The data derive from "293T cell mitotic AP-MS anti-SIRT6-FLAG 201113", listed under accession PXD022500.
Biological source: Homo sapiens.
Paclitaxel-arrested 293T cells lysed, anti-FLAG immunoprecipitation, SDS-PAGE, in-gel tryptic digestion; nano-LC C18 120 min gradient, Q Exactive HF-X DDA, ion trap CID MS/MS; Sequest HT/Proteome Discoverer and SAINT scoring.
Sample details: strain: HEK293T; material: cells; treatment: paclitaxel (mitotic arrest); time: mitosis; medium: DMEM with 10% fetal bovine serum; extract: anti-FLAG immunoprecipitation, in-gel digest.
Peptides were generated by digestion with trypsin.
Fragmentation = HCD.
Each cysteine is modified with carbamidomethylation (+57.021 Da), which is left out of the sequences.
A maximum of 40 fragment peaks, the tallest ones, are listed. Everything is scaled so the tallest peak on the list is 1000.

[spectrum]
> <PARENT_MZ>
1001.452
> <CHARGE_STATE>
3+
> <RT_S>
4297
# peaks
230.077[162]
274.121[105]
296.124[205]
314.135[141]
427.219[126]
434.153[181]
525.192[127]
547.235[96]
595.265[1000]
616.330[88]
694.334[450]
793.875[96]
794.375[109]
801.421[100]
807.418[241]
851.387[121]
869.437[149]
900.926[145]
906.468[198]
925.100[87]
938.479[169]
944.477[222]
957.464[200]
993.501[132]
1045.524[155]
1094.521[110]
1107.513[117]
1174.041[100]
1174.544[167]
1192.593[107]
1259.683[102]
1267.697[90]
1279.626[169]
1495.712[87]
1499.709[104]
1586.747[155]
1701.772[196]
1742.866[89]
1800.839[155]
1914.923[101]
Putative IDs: {"DNPSELCCIIVDSGYSFTHIVPYCR": 0.99}
PTMs: only the fixed ones
Formula: C130H196N34O42S3
Bonds covered: 14 of 24
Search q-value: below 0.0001
Species: Homo sapiens
Precursor neutral mass: 3001.334 Da
Residues whose order the peaks leave open: D1-N2, P3-L6, C7-I9, G14-Y15, P22-R25
Matched peaks: b2 at 230.08, int(LC) at 274.12, int(PSE-H2O) at 296.12, int(PSE) at 314.14, int(PSEL) at 427.22, int(LCC) at 434.15, b5-H2O at 525.19, int(LCCI) at 547.24, y4 at 595.27, y5 at 694.33, y13++ at 793.88, y13++ 13C at 794.38, y6 at 807.42, y14++ at 851.39, y15++ at 900.93, y23+++ at 925.10, y7 at 944.48, y16++ at 957.46, y8 at 1045.52, y19++ at 1174.04, y19++ 13C at 1174.54, y9 at 1192.59, y10 at 1279.63, y12 at 1499.71, y13 at 1586.75, y14 at 1701.77, y15 at 1800.84